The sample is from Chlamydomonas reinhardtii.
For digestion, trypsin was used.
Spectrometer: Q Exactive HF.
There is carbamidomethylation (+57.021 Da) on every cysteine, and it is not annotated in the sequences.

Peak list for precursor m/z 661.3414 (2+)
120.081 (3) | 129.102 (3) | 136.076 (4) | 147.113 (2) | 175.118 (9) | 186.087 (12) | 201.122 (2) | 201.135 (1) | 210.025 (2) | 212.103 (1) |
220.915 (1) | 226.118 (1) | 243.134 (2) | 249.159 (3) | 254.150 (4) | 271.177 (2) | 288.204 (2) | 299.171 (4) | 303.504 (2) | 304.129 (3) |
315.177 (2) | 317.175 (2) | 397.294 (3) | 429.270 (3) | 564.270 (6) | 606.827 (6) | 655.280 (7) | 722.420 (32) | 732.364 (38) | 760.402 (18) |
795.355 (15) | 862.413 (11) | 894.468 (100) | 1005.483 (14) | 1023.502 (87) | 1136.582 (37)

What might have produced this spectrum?
ANLEGDYSALIR [very high, 99%]

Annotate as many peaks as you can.
immonium Y	136.076
y1	175.118
b2	186.087
int(LE)	243.134
a3	271.177
y2	288.204
b3	299.171
y6	722.420
y8	894.468
y9	1023.502
y10	1136.582

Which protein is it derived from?
Uncharacterized protein (CHLRE_12g522450v5, A8J5T5), residues 694 to 705.

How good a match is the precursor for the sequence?
Error in ppm: +0.7 (calculated m/z 661.3410).